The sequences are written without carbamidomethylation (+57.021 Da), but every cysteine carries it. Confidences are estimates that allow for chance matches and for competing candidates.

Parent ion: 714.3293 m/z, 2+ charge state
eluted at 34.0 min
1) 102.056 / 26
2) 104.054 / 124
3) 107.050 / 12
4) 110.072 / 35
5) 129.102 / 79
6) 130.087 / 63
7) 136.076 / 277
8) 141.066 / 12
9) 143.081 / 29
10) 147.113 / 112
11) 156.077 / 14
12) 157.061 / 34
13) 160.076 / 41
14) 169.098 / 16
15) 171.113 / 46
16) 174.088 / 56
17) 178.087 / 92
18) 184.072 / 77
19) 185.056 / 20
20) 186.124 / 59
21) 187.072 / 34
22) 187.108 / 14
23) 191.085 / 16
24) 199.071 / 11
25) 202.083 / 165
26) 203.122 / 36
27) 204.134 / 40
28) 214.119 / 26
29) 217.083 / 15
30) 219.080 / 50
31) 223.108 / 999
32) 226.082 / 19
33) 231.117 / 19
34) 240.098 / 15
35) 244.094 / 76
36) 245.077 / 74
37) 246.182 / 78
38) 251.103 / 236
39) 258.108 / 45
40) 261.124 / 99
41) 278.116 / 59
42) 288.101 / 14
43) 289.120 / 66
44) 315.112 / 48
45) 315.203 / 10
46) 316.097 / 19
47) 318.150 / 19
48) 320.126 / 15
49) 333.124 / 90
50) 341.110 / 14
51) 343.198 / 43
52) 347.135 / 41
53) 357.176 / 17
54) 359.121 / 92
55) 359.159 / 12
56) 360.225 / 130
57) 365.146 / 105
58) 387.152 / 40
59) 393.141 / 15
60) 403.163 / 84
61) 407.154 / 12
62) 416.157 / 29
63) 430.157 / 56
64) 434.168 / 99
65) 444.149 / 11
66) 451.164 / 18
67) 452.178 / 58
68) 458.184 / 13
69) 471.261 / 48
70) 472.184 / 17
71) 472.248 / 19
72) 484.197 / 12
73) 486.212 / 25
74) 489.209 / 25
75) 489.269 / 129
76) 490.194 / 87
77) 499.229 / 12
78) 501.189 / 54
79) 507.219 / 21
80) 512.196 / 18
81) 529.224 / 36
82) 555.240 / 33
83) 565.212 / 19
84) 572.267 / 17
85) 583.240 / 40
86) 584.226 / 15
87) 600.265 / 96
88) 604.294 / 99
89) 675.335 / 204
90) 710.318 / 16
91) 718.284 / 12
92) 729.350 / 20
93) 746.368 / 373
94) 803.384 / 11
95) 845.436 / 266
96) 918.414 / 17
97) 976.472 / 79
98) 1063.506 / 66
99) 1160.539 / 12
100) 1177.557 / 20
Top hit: SYNSMVAADENVK
Match probability: 99%
Modified residues: none
Molecular formula: C59H94N16O23S
Theoretical neutral mass: 1426.6398 Da
Precursor mass error: +2.9 ppm
Cleavages seen: 11 of 12
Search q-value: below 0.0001
From protein: LemA family protein (HMPREF9195_01831, A0AA87TED7)
Residues: 29-41
Residues whose order the peaks leave open: S1-Y2
Fragment ions:
mz,ion
102.056,imm E
104.054,imm M
129.102,y1-H2O
130.087,y1-NH3
136.076,imm Y
143.081,AA internal
147.113,y1
171.113,VA internal
174.088,NS-CO internal
184.072,NS-H2O internal
186.124,NV-CO internal
187.072,AD internal
191.085,SM-CO internal
202.083,NS internal
203.122,MV-CO internal
214.119,NV internal
217.083,DE-CO internal
219.080,SM internal
223.108,a2
226.082,EN-H2O internal
231.117,MV internal
244.094,EN internal
245.077,DE internal
246.182,y2
251.103,b2
258.108,AAD internal
278.116,YN internal
315.112,NSM-H2O internal
318.150,SMV internal
333.124,NSM internal
341.110,DEN-H2O internal
343.198,y3-NH3
347.135,b3-H2O
357.176,VAAD internal
359.121,DEN internal
360.225,y3
365.146,b3
387.152,AADE internal
430.157,ADEN internal
434.168,b4-H2O
452.178,b4
471.261,y4-H2O
489.269,y4
565.212,b5-H2O
604.294,y5
675.335,y6
729.350,y7-NH3
746.368,y7
845.436,y8
976.472,y9
1063.506,y10
1177.557,y11

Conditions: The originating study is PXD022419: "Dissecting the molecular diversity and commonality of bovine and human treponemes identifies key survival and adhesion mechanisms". The sample: material: cell pellet. Cleavage enzyme: trypsin. The mass spectrometer was Q Exactive.